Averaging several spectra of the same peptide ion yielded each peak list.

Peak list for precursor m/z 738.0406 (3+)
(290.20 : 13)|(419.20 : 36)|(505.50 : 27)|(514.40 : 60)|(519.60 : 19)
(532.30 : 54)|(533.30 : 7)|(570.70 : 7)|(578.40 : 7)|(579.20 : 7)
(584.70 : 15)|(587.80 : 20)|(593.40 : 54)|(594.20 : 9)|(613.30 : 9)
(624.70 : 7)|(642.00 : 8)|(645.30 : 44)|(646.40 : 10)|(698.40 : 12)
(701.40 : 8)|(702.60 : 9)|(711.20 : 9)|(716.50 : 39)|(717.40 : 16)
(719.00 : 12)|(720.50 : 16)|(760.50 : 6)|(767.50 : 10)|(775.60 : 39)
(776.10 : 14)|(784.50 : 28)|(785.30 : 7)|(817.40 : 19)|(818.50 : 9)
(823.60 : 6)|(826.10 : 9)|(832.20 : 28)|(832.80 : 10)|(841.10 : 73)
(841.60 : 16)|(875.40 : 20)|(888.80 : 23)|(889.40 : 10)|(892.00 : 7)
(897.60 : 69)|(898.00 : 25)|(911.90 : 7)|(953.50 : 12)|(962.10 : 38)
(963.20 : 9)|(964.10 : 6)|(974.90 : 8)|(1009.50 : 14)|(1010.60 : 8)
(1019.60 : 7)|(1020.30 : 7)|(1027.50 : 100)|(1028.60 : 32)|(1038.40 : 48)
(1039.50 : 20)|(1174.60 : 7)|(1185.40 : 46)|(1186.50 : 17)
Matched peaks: 290.20 = y2 | 419.20 = y3 | 532.30 = y4 | 645.30 = y5 | 716.50 = y6 | 817.40 = y7 | 1027.50 = y9 | 514.40 = y9^2 | 1174.60 = y10 | 587.80 = y10^2 | 613.30 = b5 | 760.50 = b6 | 875.40 = b7 | 1038.40 = b8 | 1185.40 = b9 | 593.40 = b9^2 | 642.00 = b10^2 | 784.50 = b13^2 | 841.10 = b14^2 | 897.60 = b15^2 | 962.10 = b16^2 | 1019.60 = b17^2 | 1009.50 = y9-H2O | 584.70 = b9-NH3^2 or b9-H2O^2 | 698.40 = b11^2 or y6-H2O | 533.30 = y4+i | 646.40 = y5+i | 717.40 = y6+i | 818.50 = y7+i | 1010.60 = y9-H2O+i | 1028.60 = y9+i | 1039.50 = b8+i | 1186.50 = b9+i
Rank 1: HFTNLFDYFPLTALIEDR
Est. probability: 99%
Mods: none
Monoisotopic mass: 2211.1001 Da
Intensity explained: 71%
Species: Schizosaccharomyces pombe
Residues the ladder does not order: H1-L5

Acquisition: The sample was taken from Schizosaccharomyces pombe. MS/MS fragmentation: CID. Fragment m/z values are accurate only to about 0.5.